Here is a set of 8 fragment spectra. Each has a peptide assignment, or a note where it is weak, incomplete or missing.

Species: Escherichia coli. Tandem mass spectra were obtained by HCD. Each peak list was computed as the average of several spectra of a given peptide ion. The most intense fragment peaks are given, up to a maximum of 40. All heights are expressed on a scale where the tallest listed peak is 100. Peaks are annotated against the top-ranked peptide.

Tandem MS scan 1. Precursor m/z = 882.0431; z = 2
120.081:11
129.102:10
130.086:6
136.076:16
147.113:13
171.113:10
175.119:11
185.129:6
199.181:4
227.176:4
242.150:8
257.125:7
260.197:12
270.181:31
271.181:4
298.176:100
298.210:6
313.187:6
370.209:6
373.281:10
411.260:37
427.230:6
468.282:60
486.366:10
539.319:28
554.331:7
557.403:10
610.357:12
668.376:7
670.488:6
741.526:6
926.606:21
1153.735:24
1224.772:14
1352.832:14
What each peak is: 129.102 = y1-H2O+, 130.086 = y1-NH3+, 147.113 = y1+, 171.113 = a2+, 185.129 = int(AL), 199.181 = int(LL-CO), 227.176 = int(LL), 242.150 = int(LGA), 257.125 = int(GQA), 260.197 = y2+, 270.181 = a3+, 271.181 = a3+ isotope, 298.176 = b3+, 298.210 = int(LAL), 313.187 = int(QAL), 370.209 = int(IGQA), 373.281 = y3+, 411.260 = b4+, 468.282 = b5+, 486.366 = y4+, 539.319 = b6+, 557.403 = y5+, 610.357 = b7+, 670.488 = y6+, 741.526 = y7+, 926.606 = y9+, 1153.735 = y12+, 1224.772 = y13+, 1352.832 = y15+
Suggested sequence: [Formyl]-VAVLGAAGGIGQALALLLK
Match probability: 99%
Intensity explained: 89%
Backbone bonds with an ion: 13 of 18
Protein match: Malate dehydrogenase (mdh, P61889)

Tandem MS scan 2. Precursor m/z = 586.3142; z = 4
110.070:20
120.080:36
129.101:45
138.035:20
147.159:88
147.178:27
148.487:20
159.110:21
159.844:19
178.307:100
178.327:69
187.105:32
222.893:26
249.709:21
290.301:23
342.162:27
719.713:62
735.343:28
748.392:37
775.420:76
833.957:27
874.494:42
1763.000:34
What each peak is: 110.070 = immonium H, 120.080 = immonium F, 129.101 = y1-H2O+, 159.110 = a2+, 187.105 = b2+, 748.392 = y21+++, 775.420 = y7+, 874.494 = y8+
Suggested sequence: VSGGTDNHLFLVDLVDKNLTGK
Match probability: 60%

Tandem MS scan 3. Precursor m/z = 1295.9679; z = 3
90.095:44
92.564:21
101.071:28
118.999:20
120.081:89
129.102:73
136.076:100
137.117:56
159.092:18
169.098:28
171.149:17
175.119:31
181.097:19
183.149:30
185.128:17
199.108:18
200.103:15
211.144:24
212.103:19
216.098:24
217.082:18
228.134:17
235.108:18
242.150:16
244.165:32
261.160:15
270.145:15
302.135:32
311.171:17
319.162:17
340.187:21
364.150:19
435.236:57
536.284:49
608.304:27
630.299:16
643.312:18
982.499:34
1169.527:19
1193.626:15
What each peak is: 101.071 = immonium Q, 120.081 = immonium F, 136.076 = immonium Y, 175.119 = y1+, 340.187 = int(PIE), 435.236 = y3+, 536.284 = y4+, 608.304 = int(PEGPNI), 643.312 = b6+, 982.499 = y8+
Suggested sequence: VCPIETPEGPNIGLINSLSVYAQTN[Deamidated]EYGFLETPYR
Match probability: 20%
Other candidates: VCPIETPEGPNIGLIN[Deamidated]SLSVYAQTNEYGFLETPYR [20%]; VCPIETPEGPN[Deamidated]IGLINSLSVYAQTNEYGFLETPYR [20%]

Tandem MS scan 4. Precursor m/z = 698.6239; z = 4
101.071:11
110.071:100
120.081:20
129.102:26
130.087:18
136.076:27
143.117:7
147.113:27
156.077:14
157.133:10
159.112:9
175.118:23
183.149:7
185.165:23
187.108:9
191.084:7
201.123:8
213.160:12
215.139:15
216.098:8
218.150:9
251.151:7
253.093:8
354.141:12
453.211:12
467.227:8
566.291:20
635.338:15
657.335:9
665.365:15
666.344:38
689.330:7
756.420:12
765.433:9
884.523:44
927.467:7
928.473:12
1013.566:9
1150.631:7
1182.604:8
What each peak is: 110.071 = immonium H, 129.102 = y1-H2O+, 130.087 = y1-NH3+, 147.113 = y1+, 159.112 = a2+, 185.165 = int(IV-CO), 187.108 = b2+, 213.160 = int(IV), 251.151 = int(HI), 253.093 = int(HN[Deamidated]), 354.141 = int(SEH), 453.211 = b4+, 467.227 = int(SEHI), 566.291 = b5+, 665.365 = b6+, 884.523 = y7+, 1013.566 = y8+, 1150.631 = y9+
Suggested sequence: VSEHIVVVHN[Deamidated]GIIENHEPLREELK
Match probability: 75%
Other candidates: VSEHIVVVHNGIIEN[Deamidated]HEPLREELK [15%]
Protein match: Glutamine--fructose-6-phosphate aminotransferase [isomerizing] (glmS, P17169)

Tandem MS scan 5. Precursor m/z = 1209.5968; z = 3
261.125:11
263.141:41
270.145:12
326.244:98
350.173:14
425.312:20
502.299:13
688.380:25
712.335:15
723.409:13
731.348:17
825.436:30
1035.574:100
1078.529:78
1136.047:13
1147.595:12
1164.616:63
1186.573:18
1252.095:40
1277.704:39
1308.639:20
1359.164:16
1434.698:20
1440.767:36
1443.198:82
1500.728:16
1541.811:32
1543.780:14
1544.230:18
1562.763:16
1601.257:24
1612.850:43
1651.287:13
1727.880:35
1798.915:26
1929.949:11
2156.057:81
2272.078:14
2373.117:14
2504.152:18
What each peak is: 270.145 = int(PAT), 326.244 = b3+, 425.312 = b4+, 502.299 = y4+, 688.380 = y5+, 825.436 = y6+, 1035.574 = y8+, 1078.529 = y18++, 1136.047 = y19++, 1147.595 = y9-NH3+, 1164.616 = y9+, 1186.573 = y20++, 1252.095 = y21++, 1277.704 = y10+, 1308.639 = y22++, 1359.164 = y23++, 1434.698 = y25-NH3++, 1440.767 = y11+, 1443.198 = y25++, 1500.728 = y26++, 1541.811 = y12+, 1544.230 = y27++, 1612.850 = y13+, 1651.287 = y29++, 1727.880 = y14+, 1798.915 = y15+, 1929.949 = y16+, 2156.057 = y18+
Suggested sequence: VILVN[Deamidated]SN[Deamidated]PATIMTDPEMADATYIEPIHWEVVR
Match probability: 99%
Intensity explained: 83%
Backbone bonds with an ion: 23 of 31
Protein match: Carbamoyl phosphate synthase large chain (carB, P00968)

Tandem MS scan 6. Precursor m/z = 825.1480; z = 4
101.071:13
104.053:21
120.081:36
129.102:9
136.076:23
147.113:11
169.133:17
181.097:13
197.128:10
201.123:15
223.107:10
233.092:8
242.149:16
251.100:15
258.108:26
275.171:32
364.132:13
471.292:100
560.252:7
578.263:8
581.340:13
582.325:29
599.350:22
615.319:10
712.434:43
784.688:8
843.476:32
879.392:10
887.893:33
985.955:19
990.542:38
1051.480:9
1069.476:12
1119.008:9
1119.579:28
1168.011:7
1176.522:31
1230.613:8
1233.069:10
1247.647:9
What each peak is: 101.071 = immonium Q, 104.053 = immonium M, 120.081 = immonium F, 129.102 = y1-H2O+, 147.113 = y1+, 169.133 = a2+, 197.128 = b2+, 201.123 = y2-NH3+, 242.149 = int(IQ), 258.108 = int(QE), 275.171 = y3+, 471.292 = y5+, 582.325 = y6-NH3+, 599.350 = y6+, 615.319 = y11-H2O++, 712.434 = y7+, 843.476 = y8+, 990.542 = y9+, 1119.579 = y10+, 1230.613 = y11-NH3+, 1233.069 = y23-H2O++, 1247.647 = y11+
Suggested sequence: VPMM[Oxidation]NIINGGEHADNNVDIQEFMIQPVGAK
Match probability: 45%
Other candidates: VPM[Oxidation]MNIINGGEHADNNVDIQEFMIQPVGAK [45%]
Protein match: Enolase (eno, P0A6P9)

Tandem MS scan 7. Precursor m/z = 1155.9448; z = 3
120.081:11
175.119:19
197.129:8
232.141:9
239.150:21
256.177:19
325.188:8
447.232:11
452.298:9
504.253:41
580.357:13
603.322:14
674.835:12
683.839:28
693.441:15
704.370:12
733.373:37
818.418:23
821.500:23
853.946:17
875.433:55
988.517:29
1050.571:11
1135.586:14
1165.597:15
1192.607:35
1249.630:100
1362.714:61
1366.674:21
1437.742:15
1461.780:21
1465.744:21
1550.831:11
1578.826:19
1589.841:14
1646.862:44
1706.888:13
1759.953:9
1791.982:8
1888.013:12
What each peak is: 120.081 = b2-NH3++, 175.119 = y1+, 197.129 = int(PV), 232.141 = y2+, 239.150 = b2-NH3+, 256.177 = b2+, 325.188 = int(PVQ), 447.232 = y5+, 452.298 = b4+, 504.253 = y6+, 580.357 = b5+, 603.322 = y7+, 674.835 = b13-H2O++, 683.839 = b13++, 693.441 = b6+, 704.370 = y8+, 733.373 = b14++, 818.418 = y9+, 821.500 = b7+, 853.946 = b17++, 875.433 = y10+, 988.517 = y11+, 1050.571 = b10+, 1135.586 = y12+, 1165.597 = b11+, 1192.607 = y13+, 1249.630 = y14+, 1362.714 = y15+, 1366.674 = b13+, 1437.742 = a14+, 1461.780 = y16+, 1465.744 = b14+, 1550.831 = a15+, 1578.826 = b15+, 1589.841 = y18+, 1646.862 = y19+, 1706.888 = b17+, 1759.953 = y20+, 1888.013 = y22+
Suggested sequence: VRPVQIQGGDDSNVIGAIGGAVLGGFLGNTVGGGTGR
Match probability: 99%
Intensity explained: 99%
Backbone bonds with an ion: 27 of 36
Protein match: Outer membrane lipoprotein SlyB (slyB, P0A905)

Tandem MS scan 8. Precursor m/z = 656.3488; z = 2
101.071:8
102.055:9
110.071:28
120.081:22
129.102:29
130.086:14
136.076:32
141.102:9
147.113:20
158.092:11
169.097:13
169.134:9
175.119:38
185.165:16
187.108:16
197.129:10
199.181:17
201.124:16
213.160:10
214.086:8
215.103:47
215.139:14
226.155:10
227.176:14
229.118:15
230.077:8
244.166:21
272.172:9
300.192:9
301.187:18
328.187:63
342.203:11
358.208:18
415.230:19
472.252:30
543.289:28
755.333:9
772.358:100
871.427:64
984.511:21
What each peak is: 129.102 = y1-H2O+, 130.086 = y1-NH3+, 147.113 = y1+, 185.165 = int(LV-CO), 187.108 = a2+, 199.181 = int(IL-CO), 201.124 = int(DI-CO), 213.160 = int(LV), 215.103 = b2+, 226.155 = y2-H2O+, 227.176 = int(IL), 229.118 = int(DI), 230.077 = int(NN[Deamidated]), 244.166 = y2+, 300.192 = a3+, 301.187 = y3+, 328.187 = b3+, 342.203 = int(DIL), 358.208 = y4+, 415.230 = y5+, 472.252 = y6+, 543.289 = y7+, 755.333 = y9-NH3+, 772.358 = y9+, 871.427 = y10+, 984.511 = y11+
Suggested sequence: VDILVNN[Deamidated]AGGGGPK
Match probability: 65%
Other candidates: VDILVN[Deamidated]NAGGGGPK [30%]
Protein match: 7alpha-hydroxysteroid dehydrogenase (hdhA, P0AET8)